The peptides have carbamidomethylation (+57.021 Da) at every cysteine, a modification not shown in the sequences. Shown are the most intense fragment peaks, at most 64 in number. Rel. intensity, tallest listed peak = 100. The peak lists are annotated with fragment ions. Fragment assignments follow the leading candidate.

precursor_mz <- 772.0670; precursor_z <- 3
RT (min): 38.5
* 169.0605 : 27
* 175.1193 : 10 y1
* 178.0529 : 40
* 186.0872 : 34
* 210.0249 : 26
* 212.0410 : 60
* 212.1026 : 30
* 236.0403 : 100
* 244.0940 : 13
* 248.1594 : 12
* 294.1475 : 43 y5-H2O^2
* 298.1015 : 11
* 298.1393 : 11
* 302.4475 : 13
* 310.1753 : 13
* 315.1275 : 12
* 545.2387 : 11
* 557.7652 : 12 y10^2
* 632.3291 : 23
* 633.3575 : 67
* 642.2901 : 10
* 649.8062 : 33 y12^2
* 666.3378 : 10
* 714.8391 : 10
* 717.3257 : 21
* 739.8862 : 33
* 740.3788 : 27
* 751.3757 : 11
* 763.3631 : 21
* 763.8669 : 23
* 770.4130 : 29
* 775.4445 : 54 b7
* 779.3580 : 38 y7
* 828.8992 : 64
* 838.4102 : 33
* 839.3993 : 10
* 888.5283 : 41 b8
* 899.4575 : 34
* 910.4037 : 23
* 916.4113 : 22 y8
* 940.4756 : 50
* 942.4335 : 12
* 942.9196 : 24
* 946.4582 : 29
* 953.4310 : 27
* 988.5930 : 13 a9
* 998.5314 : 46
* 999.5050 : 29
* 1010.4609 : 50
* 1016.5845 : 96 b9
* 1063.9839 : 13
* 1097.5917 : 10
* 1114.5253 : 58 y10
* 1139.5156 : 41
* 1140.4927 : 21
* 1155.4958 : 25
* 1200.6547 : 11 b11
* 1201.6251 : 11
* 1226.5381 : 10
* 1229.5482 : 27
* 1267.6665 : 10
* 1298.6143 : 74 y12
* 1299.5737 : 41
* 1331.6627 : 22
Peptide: RTFVLSALQPSPTHSSSNTQR (strong)
Monoisotopic mass: 2313.1826 Da
Precursor error: -1.5 ppm
Matched intensity: 27%
Bond coverage: 7 of 20
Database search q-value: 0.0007
Species: Homo sapiens
Neutral mass: 2313.179 Da

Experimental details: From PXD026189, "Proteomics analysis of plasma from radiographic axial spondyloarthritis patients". The sample material stems from Homo sapiens. Digested with trypsin. What were the spectra measured on? Q Exactive HF.